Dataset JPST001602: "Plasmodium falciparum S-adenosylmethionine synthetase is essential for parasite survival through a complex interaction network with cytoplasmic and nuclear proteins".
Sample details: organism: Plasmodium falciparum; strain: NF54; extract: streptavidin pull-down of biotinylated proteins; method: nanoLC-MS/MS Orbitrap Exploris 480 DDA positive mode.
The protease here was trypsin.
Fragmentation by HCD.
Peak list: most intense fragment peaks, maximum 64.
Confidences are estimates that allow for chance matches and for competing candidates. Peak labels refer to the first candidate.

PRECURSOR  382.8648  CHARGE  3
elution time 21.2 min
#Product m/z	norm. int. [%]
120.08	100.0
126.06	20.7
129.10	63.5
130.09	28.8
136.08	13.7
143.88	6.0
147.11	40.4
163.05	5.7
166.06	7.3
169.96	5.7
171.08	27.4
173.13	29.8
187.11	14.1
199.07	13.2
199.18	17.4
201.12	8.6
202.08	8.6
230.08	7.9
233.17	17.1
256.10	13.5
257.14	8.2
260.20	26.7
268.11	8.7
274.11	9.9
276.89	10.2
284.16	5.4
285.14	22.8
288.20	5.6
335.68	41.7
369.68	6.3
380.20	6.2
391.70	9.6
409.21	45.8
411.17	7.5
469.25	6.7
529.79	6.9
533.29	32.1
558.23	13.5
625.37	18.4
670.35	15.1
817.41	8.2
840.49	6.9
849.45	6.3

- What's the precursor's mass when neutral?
  1145.573 Da = 3 × (m/z − 1.00728).

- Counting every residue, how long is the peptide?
  The peptide is 10 residues long.

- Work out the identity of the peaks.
  120.08 → immonium F
129.10 → y1-H2O
130.09 → y1-NH3
147.11 → y1
173.13 → SI-CO internal
199.07 → b2-H2O
201.12 → SI internal
257.14 → FH-CO internal
260.20 → y2
285.14 → FH internal
335.68 → y6++
409.21 → y7++
411.17 → HGSE internal
533.29 → y5
670.35 → y6

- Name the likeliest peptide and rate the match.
  - ESIFHGSEIK: 0.99

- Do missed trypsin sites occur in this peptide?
  None present.